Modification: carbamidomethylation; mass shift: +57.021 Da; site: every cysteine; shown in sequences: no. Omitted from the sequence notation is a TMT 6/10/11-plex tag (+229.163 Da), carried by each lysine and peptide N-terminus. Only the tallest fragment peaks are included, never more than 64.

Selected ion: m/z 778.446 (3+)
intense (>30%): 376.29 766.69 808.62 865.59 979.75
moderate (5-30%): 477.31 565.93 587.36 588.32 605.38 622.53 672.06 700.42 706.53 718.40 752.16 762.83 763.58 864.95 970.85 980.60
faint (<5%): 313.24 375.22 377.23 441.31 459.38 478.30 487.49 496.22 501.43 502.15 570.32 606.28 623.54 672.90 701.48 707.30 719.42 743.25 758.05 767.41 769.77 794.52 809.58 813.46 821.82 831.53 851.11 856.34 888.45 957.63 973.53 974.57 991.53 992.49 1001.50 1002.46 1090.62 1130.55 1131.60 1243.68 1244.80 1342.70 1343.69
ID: SGTNWLIEIVCLIQTK (confidence 99%)
PTMs: only the fixed ones
Theoretical neutral mass: 2332.3230 Da
Share of listed intensity explained: 66%
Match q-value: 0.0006
Neutral mass: 2332.316 Da
Order not fixed by the main ion series: S1-L6
Annotation:
376.29  y1
377.23  y1 isotope
477.31  y2
478.30  y2 isotope
565.93  b8++
587.36  y3-H2O
605.38  y3
606.28  y3 isotope
622.53  b9++
672.06  b10++
700.42  y4-H2O
718.40  y4
719.42  y4 isotope
752.16  b11++
808.62  b12++
813.46  y5-H2O
864.95  b13++
888.45  b6
979.75  b15++
991.53  y6
992.49  y6 isotope
1001.50  b7
1002.46  b7 isotope
1130.55  b8
1131.60  b8 isotope
1243.68  b9
1244.80  b9 isotope
1342.70  b10
1343.69  b10 isotope

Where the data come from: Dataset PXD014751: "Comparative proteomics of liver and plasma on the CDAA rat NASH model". Sample source (organism): Rattus norvegicus. Sample details: strain: Han Wistar (RjHan:WI); time: 12 weeks on diet; diet: CDAA and CSAA animals mixed in one TMT plex. The proteins had been digested by trypsin. Acquisition: CID on Orbitrap Fusion Lumos. Low-resolution MS/MS; allow 0.5 m/z on fragment masses.